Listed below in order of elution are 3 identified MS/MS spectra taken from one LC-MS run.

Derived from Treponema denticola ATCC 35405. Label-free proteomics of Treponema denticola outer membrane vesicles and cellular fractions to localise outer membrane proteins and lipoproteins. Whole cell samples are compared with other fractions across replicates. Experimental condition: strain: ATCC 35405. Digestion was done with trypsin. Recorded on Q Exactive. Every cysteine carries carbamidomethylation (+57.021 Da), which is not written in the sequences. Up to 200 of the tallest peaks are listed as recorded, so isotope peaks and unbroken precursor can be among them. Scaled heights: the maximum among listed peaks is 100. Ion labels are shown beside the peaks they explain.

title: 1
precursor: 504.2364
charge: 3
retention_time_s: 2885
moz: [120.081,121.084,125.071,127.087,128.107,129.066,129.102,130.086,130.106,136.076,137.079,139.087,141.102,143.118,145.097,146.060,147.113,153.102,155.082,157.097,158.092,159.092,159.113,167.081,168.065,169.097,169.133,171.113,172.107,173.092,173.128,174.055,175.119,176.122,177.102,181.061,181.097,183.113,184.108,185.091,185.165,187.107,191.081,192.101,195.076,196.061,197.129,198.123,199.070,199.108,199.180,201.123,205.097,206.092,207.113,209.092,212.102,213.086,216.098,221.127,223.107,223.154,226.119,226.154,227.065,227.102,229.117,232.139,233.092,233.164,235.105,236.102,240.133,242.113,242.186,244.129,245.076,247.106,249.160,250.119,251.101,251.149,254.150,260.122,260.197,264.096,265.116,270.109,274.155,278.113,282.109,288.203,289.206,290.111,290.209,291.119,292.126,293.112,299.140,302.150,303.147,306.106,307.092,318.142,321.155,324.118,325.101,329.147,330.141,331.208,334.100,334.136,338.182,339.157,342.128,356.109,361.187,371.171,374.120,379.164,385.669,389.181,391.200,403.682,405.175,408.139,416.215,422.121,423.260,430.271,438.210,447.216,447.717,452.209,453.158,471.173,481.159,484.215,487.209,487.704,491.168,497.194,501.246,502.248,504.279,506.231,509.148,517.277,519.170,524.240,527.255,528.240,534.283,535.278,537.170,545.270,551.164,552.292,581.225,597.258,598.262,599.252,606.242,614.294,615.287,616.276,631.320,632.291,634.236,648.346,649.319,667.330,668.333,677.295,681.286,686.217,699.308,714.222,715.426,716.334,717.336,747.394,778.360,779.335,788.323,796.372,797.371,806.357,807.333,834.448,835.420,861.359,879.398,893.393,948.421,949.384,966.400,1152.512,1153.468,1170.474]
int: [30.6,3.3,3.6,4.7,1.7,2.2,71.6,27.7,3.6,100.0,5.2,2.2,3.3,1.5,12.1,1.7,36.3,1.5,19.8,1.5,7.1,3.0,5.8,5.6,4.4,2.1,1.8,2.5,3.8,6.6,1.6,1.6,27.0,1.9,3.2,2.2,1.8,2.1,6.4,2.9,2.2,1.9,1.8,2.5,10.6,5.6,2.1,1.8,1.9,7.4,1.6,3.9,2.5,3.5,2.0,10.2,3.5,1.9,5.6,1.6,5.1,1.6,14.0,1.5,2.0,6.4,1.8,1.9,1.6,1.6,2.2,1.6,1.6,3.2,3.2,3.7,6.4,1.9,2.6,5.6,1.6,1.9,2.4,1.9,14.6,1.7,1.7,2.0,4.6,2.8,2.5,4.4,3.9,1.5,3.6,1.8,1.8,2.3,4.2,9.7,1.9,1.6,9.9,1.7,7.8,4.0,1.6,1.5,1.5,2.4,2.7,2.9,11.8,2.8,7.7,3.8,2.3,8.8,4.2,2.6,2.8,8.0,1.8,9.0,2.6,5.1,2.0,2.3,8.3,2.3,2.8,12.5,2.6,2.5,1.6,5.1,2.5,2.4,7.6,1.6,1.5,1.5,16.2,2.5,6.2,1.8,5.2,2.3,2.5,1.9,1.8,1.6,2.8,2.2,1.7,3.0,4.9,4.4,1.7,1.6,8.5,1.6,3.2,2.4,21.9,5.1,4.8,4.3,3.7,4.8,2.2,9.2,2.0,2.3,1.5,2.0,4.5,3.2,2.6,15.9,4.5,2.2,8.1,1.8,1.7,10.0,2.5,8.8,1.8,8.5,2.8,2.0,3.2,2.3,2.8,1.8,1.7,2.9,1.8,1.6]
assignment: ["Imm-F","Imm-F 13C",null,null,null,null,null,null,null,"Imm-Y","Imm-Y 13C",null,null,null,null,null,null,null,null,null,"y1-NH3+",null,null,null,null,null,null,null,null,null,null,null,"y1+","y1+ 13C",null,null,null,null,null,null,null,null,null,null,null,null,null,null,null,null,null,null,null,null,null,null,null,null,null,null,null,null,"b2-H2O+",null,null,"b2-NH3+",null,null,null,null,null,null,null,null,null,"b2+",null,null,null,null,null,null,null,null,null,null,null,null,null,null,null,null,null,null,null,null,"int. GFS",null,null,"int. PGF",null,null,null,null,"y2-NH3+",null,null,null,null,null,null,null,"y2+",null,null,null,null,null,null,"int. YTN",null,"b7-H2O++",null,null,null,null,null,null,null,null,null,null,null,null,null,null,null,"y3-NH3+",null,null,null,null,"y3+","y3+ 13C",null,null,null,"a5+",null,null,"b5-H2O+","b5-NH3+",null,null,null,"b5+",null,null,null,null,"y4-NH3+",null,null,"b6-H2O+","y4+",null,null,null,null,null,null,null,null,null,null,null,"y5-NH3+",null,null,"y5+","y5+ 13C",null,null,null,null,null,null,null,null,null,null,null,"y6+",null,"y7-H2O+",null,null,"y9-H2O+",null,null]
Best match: DKPGFSYTNYYR (very high, 98%)
Share of listed intensity explained: 32% | Protein's organism: Treponema denticola

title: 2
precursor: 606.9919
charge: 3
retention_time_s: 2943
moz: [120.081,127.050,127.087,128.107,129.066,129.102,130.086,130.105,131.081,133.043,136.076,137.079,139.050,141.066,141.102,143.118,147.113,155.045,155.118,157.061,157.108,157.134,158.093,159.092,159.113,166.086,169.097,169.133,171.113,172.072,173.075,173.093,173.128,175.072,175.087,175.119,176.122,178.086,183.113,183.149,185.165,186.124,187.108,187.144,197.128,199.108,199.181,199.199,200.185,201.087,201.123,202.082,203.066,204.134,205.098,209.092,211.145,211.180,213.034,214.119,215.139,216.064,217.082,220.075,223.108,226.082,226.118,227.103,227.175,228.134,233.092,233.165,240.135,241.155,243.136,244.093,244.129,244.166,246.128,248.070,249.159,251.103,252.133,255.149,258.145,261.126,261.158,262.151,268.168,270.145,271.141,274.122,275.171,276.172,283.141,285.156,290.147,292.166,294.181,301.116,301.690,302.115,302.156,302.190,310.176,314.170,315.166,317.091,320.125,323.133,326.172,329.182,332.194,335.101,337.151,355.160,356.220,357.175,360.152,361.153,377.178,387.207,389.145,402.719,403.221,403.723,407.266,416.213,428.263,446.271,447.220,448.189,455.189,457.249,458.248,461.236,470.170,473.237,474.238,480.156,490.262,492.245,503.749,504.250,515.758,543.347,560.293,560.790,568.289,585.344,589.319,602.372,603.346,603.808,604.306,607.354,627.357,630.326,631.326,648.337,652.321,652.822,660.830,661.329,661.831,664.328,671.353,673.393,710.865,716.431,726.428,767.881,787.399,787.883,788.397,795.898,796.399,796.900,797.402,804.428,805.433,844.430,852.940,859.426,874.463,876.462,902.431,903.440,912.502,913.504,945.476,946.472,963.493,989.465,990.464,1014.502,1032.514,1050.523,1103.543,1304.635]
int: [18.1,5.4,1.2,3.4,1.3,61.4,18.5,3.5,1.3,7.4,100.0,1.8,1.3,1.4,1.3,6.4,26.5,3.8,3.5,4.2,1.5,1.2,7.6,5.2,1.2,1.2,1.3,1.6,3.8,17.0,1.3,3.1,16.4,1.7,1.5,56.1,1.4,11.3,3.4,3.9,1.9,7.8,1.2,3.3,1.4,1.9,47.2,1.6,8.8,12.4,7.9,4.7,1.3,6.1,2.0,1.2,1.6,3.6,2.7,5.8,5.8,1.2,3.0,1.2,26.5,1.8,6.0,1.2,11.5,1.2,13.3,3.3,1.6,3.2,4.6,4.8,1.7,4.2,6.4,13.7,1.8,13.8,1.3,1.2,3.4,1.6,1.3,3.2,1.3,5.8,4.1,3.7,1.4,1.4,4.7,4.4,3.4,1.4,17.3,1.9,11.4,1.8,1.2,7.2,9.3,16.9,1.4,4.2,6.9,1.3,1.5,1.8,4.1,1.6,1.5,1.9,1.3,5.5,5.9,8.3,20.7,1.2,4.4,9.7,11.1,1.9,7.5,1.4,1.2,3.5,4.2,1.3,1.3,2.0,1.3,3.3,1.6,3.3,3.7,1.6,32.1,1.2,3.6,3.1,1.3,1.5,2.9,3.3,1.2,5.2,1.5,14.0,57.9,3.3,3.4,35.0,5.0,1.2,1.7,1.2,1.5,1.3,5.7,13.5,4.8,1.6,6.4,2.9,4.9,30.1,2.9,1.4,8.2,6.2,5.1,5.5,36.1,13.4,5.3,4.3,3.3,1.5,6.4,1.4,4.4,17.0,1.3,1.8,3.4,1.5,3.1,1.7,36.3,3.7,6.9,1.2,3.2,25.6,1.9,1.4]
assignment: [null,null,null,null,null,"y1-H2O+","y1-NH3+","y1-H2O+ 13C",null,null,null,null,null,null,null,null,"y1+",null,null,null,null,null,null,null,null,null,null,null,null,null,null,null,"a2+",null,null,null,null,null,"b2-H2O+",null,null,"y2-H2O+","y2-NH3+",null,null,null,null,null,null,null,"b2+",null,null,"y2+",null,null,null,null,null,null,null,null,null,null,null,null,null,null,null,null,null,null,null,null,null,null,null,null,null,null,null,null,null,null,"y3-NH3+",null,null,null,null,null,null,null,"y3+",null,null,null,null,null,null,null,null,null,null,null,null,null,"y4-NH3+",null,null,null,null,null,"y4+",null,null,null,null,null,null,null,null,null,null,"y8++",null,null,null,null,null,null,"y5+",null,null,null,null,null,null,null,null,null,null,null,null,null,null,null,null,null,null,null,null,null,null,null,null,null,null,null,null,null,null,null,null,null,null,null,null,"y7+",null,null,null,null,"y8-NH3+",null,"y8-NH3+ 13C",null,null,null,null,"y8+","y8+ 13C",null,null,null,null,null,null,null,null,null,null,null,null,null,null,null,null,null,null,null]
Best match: SIKIDKDNTMIIDGAGK (high, 90%)
Share of listed intensity explained: 15% | Protein's organism: Treponema denticola
Probable co-eluting peptide: NGEWVAVNPAR [z=2] - b2+ 172.072, y1+ 175.119, b3+ 301.116, y4+ 457.249, y6+ 627.357, y7+ 726.428, y8+ 912.502

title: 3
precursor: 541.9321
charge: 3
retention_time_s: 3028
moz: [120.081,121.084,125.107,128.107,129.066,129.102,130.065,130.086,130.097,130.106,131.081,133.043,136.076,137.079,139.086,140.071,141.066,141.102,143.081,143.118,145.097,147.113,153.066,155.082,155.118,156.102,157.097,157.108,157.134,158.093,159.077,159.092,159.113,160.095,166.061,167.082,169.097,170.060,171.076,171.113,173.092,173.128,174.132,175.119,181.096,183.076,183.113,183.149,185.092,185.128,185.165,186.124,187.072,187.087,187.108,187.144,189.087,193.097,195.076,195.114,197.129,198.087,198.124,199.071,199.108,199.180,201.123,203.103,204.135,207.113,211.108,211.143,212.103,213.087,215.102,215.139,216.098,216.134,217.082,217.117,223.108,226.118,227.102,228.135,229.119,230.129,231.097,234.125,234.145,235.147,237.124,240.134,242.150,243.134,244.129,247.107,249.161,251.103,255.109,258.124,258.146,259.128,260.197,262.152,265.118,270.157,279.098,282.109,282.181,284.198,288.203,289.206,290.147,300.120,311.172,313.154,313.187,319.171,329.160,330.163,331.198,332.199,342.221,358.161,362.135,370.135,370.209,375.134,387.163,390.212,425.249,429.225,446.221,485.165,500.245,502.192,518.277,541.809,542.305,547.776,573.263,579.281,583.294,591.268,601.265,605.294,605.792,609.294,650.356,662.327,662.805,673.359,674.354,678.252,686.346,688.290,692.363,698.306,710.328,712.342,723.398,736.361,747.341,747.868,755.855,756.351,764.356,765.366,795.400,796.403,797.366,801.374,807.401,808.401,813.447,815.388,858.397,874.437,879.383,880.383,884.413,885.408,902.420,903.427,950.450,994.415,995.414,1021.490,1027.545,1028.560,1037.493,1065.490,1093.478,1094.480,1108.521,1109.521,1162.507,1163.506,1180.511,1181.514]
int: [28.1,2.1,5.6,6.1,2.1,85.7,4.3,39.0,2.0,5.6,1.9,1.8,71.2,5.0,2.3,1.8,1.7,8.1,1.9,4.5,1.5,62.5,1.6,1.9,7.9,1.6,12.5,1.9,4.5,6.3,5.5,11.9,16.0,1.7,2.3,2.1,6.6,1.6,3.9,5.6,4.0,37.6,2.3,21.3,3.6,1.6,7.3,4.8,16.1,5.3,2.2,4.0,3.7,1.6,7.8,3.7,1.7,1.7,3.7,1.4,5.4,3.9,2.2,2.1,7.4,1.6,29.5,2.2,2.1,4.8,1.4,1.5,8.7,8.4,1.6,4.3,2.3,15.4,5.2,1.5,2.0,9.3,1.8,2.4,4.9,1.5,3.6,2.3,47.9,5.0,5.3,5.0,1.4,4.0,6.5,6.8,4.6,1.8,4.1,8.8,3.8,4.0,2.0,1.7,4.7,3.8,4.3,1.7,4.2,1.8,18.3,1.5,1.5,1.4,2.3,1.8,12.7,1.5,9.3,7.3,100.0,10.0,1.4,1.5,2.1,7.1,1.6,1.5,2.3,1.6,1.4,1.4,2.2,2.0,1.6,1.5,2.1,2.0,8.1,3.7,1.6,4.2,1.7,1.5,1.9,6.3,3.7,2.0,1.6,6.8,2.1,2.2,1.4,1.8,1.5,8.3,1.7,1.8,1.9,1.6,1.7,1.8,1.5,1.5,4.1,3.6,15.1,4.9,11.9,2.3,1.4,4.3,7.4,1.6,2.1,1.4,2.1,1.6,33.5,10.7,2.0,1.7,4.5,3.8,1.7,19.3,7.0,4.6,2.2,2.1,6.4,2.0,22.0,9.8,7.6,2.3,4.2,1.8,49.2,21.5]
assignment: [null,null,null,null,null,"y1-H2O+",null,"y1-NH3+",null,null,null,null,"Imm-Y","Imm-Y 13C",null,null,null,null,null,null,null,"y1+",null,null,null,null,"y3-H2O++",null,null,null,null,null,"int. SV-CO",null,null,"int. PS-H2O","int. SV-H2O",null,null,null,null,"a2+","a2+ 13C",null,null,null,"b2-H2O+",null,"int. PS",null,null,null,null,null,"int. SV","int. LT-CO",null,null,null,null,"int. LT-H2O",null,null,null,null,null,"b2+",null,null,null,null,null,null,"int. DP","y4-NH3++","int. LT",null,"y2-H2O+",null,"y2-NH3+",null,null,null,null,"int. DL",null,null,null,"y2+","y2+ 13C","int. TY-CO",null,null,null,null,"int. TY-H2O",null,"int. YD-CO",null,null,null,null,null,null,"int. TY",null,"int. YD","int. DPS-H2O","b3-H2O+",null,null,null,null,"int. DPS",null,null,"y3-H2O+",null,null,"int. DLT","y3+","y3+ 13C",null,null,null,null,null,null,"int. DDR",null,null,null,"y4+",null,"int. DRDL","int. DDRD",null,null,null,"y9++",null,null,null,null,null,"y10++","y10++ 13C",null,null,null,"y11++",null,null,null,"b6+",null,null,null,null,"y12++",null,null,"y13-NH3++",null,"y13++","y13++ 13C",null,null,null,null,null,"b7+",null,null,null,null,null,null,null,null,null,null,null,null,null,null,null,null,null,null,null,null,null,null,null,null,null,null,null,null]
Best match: LSVDDRDLTYDPSK (very high, 99%)
Share of listed intensity explained: 50% | Protein's organism: Treponema denticola